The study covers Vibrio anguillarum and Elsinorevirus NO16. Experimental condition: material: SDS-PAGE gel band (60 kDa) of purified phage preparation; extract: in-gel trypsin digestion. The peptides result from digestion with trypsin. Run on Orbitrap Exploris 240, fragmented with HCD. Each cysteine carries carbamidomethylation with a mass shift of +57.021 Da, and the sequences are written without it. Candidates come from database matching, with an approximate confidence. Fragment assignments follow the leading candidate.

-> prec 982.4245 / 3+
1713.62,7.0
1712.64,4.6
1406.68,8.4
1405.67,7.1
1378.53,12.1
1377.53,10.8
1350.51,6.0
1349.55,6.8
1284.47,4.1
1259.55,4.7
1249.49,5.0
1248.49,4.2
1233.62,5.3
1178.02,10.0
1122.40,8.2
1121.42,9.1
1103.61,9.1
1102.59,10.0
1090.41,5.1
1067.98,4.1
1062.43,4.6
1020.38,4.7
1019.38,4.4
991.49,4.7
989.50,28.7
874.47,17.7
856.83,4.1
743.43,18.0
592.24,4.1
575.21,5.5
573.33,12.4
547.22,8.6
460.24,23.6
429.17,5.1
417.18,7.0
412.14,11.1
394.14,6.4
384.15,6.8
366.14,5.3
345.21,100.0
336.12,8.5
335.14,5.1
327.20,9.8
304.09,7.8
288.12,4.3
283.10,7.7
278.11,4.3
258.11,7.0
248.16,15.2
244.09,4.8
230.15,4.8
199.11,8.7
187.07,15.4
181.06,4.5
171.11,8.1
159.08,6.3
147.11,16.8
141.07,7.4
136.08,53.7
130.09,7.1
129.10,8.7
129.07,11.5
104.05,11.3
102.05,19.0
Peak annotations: none
ID: none found